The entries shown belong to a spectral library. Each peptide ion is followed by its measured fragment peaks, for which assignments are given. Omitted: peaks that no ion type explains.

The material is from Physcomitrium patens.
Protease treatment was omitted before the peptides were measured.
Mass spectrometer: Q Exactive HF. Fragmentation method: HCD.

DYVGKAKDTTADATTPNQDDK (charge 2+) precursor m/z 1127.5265
279.098 20 b2
634.318 16 b6
716.322 100 y6
762.415 18 b7
817.369 21 y7
877.440 19 b8
938.947 26 y18^2
988.473 23 y19^2
989.454 44 y9
1054.474 40 b20^2
1070.015 41 y20^2
1118.520 81 p-H2O^2
1175.515 22 y11
1265.602 42 b12
1276.571 21 y12
1377.612 31 y13
1437.690 17 b14
1492.640 32 y14
1520.724 22 b15-H2O
1538.733 50 b15
1620.727 26 y15
1691.772 25 y16
Assignment confidence: firm

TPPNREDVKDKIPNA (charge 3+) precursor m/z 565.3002
171.113 36 a2
199.108 18 b2
204.098 4 y2
212.103 6 internal PN
284.124 5 y3-NH3
301.151 45 y3
393.230 8 y7^2
405.692 3 b7^2
414.235 3 y4
442.764 33 y8^2
485.309 2 internal KDKI
499.267 9 y13^3
531.619 55 y14^3
559.298 8 p-H2O^3
559.629 14 p-NH3^3
612.274 6 internal PNRED
640.834 4 b11^2
657.357 13 y6
688.370 8 b12-H2O^2
697.376 14 b12^2
699.872 2 y12^2
709.328 4 internal PPNRED
711.343 2 internal PNREDV
739.392 7 y13-H2O^2
739.886 20 y13-NH3^2
748.398 100 y13^2
785.452 5 y7
792.364 3 b7-H2O
796.924 8 y14^2
810.375 34 b7
909.442 5 b8
Assignment confidence: firm